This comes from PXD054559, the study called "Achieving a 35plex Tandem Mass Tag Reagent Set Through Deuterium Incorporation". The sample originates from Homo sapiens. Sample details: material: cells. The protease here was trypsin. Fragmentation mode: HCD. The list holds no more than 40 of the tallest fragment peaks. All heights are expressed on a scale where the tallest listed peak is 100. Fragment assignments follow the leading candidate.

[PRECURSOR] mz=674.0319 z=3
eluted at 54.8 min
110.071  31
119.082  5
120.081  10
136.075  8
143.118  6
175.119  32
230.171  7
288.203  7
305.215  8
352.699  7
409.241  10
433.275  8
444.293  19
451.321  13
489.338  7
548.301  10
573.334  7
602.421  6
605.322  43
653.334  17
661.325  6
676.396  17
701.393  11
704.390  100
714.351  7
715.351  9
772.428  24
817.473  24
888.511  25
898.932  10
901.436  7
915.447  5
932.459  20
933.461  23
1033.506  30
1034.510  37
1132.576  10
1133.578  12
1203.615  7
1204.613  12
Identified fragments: 175.12: y1, 288.20: y2, 444.29: y4, 573.33: y5, 701.39: y6, 772.43: y7, 932.46: y8, 1033.51: y9, 1132.58: y10, 1203.62: y11, 433.28: b1, 548.30: b2, 605.32: b3, 704.39: b4, 817.47: b5, 888.51: b6, 676.40: a4, 305.22: cleaved tag, 1034.51: y9 M+1, 1133.58: y10 M+1
Rank 1: [TMTpro]-QDGVLAVTC[Carbamidomethyl]AQEGVIR, confident
Calculated monoisotopic mass: 2019.0744 Da
Matched intensity: 68%
Backbone bonds with an ion: 14 of 15
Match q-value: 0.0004
Protein: Acyl-coenzyme A thioesterase 8 (ACOT8, O14734)
Location: 294-309
Species: Homo sapiens
Order taken from the database: G13-V14